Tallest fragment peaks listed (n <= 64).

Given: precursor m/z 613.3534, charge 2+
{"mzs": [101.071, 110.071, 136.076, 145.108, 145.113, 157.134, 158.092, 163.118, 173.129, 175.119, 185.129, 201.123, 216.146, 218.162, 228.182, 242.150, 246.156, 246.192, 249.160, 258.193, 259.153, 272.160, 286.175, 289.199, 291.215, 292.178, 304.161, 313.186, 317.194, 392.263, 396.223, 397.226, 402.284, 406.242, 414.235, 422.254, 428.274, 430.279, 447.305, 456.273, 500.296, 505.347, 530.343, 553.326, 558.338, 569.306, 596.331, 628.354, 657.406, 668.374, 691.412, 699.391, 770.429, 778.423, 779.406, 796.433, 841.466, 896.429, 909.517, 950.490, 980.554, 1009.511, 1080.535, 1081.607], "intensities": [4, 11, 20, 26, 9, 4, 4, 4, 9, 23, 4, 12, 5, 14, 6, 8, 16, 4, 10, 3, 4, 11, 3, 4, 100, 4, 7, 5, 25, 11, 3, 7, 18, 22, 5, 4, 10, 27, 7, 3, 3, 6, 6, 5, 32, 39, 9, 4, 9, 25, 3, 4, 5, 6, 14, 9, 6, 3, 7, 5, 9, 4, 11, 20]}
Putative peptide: [+144.1021]-TALQVYDK[+144.1021]
Estimated probability: 99%
Not ruled out: none in contention
Modified residues: an iTRAQ 4-plex tag on the N-terminus and an iTRAQ 4-plex tag on K8
Molecular formula: C50[13C]6H92N12[15N]2O16
Matched intensity: 63%
Bonds covered: 7 of 7
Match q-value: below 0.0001
Assigned peaks:
291.215 → y1
569.306 → y3
558.338 → b4
430.279 → b3
145.108 → cleaved tag
317.194 → b2
668.374 → y4
406.242 → y2
136.076 → immonium Y
402.284 → a3
246.156 → b1
779.406 → y5-NH3
218.162 → a1
980.554 → y7
657.406 → b5
796.433 → y5
242.150 → int(LQ)
909.517 → y6
530.343 → a4
778.423 → y5-H2O
313.186 → int(ALQ)
185.129 → int(AL)
157.134 → int(AL-CO)
101.071 → immonium Q
289.199 → a2

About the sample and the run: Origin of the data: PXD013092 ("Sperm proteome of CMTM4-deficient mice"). Taxon: Mus musculus. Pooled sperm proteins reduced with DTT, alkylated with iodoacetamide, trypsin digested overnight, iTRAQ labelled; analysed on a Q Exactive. Sample conditions: material: sperm; itraq mix: Cmtm4 knockout and wild type. Digestion enzyme: trypsin. Data acquired on Q Exactive.